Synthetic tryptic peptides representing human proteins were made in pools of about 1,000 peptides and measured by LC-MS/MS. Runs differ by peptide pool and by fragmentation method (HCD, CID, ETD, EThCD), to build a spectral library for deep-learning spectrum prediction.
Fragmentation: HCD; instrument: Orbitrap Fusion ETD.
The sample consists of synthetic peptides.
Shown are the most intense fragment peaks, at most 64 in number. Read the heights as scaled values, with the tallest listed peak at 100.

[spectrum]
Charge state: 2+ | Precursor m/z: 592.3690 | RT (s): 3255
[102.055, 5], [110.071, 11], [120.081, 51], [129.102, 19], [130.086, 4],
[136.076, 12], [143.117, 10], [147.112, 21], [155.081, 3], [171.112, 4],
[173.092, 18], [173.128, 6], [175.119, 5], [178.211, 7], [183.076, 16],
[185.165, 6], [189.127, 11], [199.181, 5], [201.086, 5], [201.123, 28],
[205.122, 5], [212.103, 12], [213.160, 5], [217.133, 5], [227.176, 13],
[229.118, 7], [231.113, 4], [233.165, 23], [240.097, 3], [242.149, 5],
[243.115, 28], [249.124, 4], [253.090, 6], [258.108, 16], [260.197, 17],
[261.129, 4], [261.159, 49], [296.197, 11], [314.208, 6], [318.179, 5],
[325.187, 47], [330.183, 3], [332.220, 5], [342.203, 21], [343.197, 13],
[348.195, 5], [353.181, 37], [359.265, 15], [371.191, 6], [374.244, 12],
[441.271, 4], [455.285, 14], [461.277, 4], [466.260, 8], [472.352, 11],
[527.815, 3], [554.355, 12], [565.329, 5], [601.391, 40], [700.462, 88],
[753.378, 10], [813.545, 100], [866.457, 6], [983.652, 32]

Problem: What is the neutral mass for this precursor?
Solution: The m/z less the proton mass (1.00728), all multiplied by 2, is 1182.723 Da.

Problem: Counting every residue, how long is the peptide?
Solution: It contains 11 residues.

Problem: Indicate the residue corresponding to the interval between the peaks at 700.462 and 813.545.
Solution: Observed difference: 113.083. Matching residue: leucine or isoleucine (L/I). Residue mass: 113.084.

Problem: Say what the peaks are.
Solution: 147.112: y(1) +K; 260.197: y(2) +L; 359.265: y(3) +V; 472.352: y(4) +L; 601.391: y(5) +E; 700.462: y(6) +V; 813.545: y(7) +L; 983.652: y(9) +GL; 201.086: b(2) +EA; 258.108: b(3) +G; 371.191: b(4) +L; 129.102: y(1)-H2O; 130.086: y(1)-NH3; 183.076: b(2)-H2O; 240.097: b(3)-H2O; 353.181: b(4)-H2O; 466.260: b(5)-H2O; 565.329: b(6)-H2O; 102.055: a(1); 173.092: a(2); 343.197: a(4); 143.117: internal-GL-CO; 171.112: internal-GL; 185.165: internal-LV-CO; 199.181: internal-LL-CO; 201.123: internal-VE-CO; 213.160: internal-LV; 227.176: internal-LL; 229.118: internal-VE; 242.149: internal-AGL; 342.203: internal-LVE; 441.271: internal-VELV; 455.285: internal-LLVE

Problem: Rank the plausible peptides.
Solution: {"EAGLLVELVLK": "almost certain"}

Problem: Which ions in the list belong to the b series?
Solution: b2, b3 and b4.

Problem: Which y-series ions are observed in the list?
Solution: y1, y2, y3, y4, y5, y6, y7 and y9.

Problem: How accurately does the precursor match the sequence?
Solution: Computed m/z 592.3685, giving +0.9 ppm error.